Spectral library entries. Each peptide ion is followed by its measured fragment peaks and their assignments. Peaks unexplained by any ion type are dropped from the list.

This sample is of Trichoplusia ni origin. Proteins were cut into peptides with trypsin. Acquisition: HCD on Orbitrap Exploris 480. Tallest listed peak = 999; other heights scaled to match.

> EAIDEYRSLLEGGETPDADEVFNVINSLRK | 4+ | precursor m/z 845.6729
• (858.949 999) y15++
• (1090.639 502) y9+
• (201.087 371) b2+
• (730.458 368) y6+
• (120.081 316) imm(F)
• (173.092 300) a2+
• (943.571 289) y8+
• (617.373 286) y5+
• (1059.510 272) b9-H2O+
• (1077.521 235) b9+
• (1031.016 230) y19++
• (909.473 223) y16++
• (1716.896 196) y15+
• (1172.589 194) b10-H2O+
• (213.087 175) internal PD
• (129.102 172) y1-H2O+
• (572.969 169) y15+++
• (399.151 164) internal PDAD
• (136.076 161) imm(Y)
• (528.194 160) internal PDADE
• (829.525 157) y7+
• (1189.710 155) y10+
• (946.425 155) b8-H2O+
• (752.909 154) y13++
• (183.076 146) b2-H2O+
• (187.071 127) internal EG
• (1095.542 125) y20++
• (810.423 121) y14++
• (244.092 117) internal EGG
• (1433.779 117) y12+
• (850.439 114) y15-NH3++
• (627.261 108) internal PDADEV
• (147.113 102) y1+
• (229.118 95) internal ID
• (245.077 91) internal DE
• (1002.501 84) y18++
• (1319.644 84) b11+
• (1301.626 83) b11-H2O+
• (284.124 81) internal PDA
• (243.134 77) internal LE
• (503.330 76) y4+
• (185.092 74) internal PD-CO
• (345.141 74) internal GGET
• (964.436 74) b8+
• (545.821 73) y9++
P(correct): 0.99

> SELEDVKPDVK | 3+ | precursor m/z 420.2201
• (129.102 999) y1-H2O+
• (246.181 648) y2+
• (189.087 647) a2+
• (147.113 486) y1+
• (458.261 424) y4+
• (217.082 376) b2+
• (130.086 250) y1-NH3+
• (358.161 199) internal LED
• (800.452 187) y7+
• (586.355 162) y5+
• (361.207 146) y3+
• (440.251 114) y4-H2O+
• (465.248 111) y8++
• (685.423 107) y6+
• (521.792 89) y9++
• (929.494 85) y8+
• (228.171 81) y2-H2O+
• (312.156 79) b3-H2O+
• (341.183 75) internal KPD
P(correct): 0.90

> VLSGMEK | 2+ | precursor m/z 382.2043
• (551.249 999) y5+
• (185.165 859) a2+
• (664.333 389) y6+
• (258.145 223) y2-H2O+
• (276.156 217) y2+
• (147.113 193) y1+
• (129.102 180) y1-H2O+
• (464.218 175) y4+
• (276.102 170) internal SGM
• (130.086 153) y1-NH3+
• (407.197 109) y3+
• (213.160 94) b2+
• (646.324 81) y6-H2O+
• (405.144 79) internal SGME
• (261.090 70) internal ME
P(correct): 0.99